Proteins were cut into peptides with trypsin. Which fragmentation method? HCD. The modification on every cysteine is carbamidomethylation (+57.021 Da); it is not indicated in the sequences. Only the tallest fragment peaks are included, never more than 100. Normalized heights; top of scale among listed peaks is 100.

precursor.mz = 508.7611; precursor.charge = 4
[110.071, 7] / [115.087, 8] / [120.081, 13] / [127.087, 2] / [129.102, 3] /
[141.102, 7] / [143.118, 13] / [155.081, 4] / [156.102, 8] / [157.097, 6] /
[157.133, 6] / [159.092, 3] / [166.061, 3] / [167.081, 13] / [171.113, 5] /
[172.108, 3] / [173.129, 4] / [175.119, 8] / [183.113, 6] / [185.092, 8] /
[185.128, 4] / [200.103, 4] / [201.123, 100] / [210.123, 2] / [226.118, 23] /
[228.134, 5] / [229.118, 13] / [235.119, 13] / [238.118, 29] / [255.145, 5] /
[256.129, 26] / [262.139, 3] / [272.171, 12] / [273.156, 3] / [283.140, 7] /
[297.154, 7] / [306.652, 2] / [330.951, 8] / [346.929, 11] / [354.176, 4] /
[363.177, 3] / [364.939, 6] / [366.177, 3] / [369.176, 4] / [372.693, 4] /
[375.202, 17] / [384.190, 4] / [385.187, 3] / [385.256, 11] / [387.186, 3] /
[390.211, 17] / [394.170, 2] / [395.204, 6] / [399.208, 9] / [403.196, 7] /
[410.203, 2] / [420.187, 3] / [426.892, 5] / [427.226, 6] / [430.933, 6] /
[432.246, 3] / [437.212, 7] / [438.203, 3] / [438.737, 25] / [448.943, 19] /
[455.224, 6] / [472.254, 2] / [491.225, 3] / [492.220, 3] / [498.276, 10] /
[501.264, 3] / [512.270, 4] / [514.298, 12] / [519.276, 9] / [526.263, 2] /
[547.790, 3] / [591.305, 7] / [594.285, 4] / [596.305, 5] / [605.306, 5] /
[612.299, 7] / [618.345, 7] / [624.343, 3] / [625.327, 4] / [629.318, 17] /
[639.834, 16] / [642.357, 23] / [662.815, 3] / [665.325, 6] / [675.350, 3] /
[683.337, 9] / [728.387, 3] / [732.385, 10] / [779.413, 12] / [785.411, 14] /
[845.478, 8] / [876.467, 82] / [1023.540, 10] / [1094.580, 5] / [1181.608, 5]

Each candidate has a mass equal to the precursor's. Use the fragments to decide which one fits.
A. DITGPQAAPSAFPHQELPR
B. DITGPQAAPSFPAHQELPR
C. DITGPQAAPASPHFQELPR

Option A.

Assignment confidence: 99%
Peak identities:
Imm-H	110.071
Imm-F	120.081
int(GP-CO)	127.087
int(GP)	155.081
int(PS-CO)	157.097
int(PS-H2O)	167.081
int(QA-CO)	172.108
y1	175.119
int(PS)	185.092
int(QA)	200.103
a2	201.123
int(PQ)	226.118
b2	229.118
int(PH)	235.119
int(TGP-H2O)	238.118
y2-NH3	255.145
int(TGP)	256.129
y2	272.171
int(GPQ)	283.140
int(PQA)	297.154
int(GPQA)	354.176
int(PHQ)	363.177
b4-H2O	369.176
int(TGPQ)	384.190
y3	385.256
b4	387.186
y6 2+	390.211
int(PSAF)	403.196
y11 3+	426.892
y11 3+ iso1	427.226
y7 2+	438.737
int(PHQE)	492.220
y8 2+	512.270
y4	514.298
y9 2+	547.790
y10 2+	591.305
b6-H2O	594.285
int(PHQEL)	605.306
b6	612.299
y5-H2O	624.343
y5-NH3	625.327
y11 2+	639.834
y5	642.357
b7-H2O	665.325
y12 2+	675.350
b7	683.337
y6	779.413
y7	876.467
y8	1023.540
y9	1094.580
y10	1181.608